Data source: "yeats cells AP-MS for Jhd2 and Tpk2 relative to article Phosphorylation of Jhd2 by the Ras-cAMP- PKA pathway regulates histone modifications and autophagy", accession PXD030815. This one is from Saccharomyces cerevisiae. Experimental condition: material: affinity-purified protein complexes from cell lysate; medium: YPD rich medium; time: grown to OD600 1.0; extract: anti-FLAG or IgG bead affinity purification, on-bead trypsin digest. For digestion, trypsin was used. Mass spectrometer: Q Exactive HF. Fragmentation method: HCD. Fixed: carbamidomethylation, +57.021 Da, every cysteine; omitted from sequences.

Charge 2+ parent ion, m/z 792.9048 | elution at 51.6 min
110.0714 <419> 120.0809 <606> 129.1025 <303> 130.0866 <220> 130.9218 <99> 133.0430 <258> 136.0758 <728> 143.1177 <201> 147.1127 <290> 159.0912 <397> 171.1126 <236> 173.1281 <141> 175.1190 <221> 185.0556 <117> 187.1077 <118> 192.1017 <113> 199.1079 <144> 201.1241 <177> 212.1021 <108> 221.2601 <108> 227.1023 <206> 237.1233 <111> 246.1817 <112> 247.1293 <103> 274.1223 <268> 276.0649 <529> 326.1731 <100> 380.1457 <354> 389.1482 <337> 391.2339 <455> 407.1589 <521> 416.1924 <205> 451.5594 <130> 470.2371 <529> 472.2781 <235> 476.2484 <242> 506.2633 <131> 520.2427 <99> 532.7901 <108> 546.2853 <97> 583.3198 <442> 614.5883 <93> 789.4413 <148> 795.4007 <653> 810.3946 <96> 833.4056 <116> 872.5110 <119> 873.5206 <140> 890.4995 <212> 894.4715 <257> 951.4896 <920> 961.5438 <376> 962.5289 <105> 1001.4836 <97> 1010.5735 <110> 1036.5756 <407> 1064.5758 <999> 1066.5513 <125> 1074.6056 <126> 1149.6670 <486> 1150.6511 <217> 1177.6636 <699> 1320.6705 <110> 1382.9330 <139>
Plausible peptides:
- YTDMLATGIIDPFK - near certain, 99%
Mods: none
Formula: C73H113N15O22S
Calculated mass: 1583.7905 Da
Neutral mass: 1583.795 Da
Cleavage: one end was not made by the enzyme
Labelled peaks:
110.0714 <419> [n/a] 120.0809 <606> [imm F] 129.1025 <303> [y1-H2O] 130.0866 <220> [y1-NH3] 130.9218 <99> [n/a] 133.0430 <258> [n/a] 136.0758 <728> [imm Y] 143.1177 <201> [n/a] 147.1127 <290> [y1] 159.0912 <397> [n/a] 171.1126 <236> [n/a] 173.1281 <141> [n/a] 175.1190 <221> [n/a] 185.0556 <117> [n/a] 187.1077 <118> [n/a] 192.1017 <113> [n/a] 199.1079 <144> [n/a] 201.1241 <177> [n/a] 212.1021 <108> [n/a] 221.2601 <108> [n/a] 227.1023 <206> [n/a] 237.1233 <111> [a2] 246.1817 <112> [n/a] 247.1293 <103> [n/a] 274.1223 <268> [n/a] 276.0649 <529> [n/a] 326.1731 <100> [int. IDP] 380.1457 <354> [b3] 389.1482 <337> [n/a] 391.2339 <455> [y3] 407.1589 <521> [n/a] 416.1924 <205> [n/a] 451.5594 <130> [n/a] 470.2371 <529> [n/a] 472.2781 <235> [n/a] 476.2484 <242> [n/a] 506.2633 <131> [y4] 520.2427 <99> [n/a] 532.7901 <108> [n/a] 546.2853 <97> [n/a] 583.3198 <442> [n/a] 614.5883 <93> [n/a] 789.4413 <148> [y7] 795.4007 <653> [n/a] 810.3946 <96> [n/a] 833.4056 <116> [n/a] 872.5110 <119> [n/a] 873.5206 <140> [n/a] 890.4995 <212> [y8] 894.4715 <257> [n/a] 951.4896 <920> [n/a] 961.5438 <376> [y9] 962.5289 <105> [n/a] 1001.4836 <97> [n/a] 1010.5735 <110> [n/a] 1036.5756 <407> [n/a] 1064.5758 <999> [n/a] 1066.5513 <125> [n/a] 1074.6056 <126> [y10] 1149.6670 <486> [n/a] 1150.6511 <217> [n/a] 1177.6636 <699> [n/a] 1320.6705 <110> [y12] 1382.9330 <139> [n/a]